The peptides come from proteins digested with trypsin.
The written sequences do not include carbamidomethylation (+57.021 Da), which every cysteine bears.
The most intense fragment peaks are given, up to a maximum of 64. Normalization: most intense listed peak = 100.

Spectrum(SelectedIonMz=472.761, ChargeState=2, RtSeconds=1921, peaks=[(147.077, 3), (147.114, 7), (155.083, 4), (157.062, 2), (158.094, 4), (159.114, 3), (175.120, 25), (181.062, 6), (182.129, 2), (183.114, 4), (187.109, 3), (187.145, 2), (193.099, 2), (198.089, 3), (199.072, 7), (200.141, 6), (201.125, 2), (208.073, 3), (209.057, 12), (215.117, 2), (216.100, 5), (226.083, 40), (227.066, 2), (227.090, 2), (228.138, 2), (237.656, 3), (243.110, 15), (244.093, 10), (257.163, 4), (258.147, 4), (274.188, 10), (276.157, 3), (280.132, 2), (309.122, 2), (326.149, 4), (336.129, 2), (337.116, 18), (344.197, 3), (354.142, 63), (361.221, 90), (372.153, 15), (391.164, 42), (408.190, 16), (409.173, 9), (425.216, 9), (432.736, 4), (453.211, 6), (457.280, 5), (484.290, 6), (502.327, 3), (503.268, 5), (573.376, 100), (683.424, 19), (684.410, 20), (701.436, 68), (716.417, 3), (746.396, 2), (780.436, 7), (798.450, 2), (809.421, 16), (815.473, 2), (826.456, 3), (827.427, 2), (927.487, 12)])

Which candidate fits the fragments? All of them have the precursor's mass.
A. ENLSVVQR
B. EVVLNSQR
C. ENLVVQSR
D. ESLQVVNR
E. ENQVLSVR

Selected: E, ENQVLSVR. Matches (b and y ions) = 4 for A, 3 for B, 4 for C, 2 for D and 9 for E.

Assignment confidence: secure
Annotated peaks: y1-NH3 at 158.094, int. SV-CO at 159.114, y1 at 175.120, int. LS-H2O at 183.114, int. SV at 187.109, int. QV-CO at 200.141, int. LS at 201.125, int. NQ-CO at 215.117, a2 at 216.100, b2-H2O at 226.083, b2-NH3 at 227.066, int. QV at 228.138, y4++ at 237.656, int. NQ at 243.110, b2 at 244.093, y2-NH3 at 257.163, y2 at 274.188, y3-NH3 at 344.197, b3-H2O at 354.142, y3 at 361.221, b3 at 372.153, b4-H2O at 453.211, y4-NH3 at 457.280, y5 at 573.376, y6-H2O at 683.424, y6-NH3 at 684.410, y6 at 701.436, y7-NH3 at 798.450, y7 at 815.473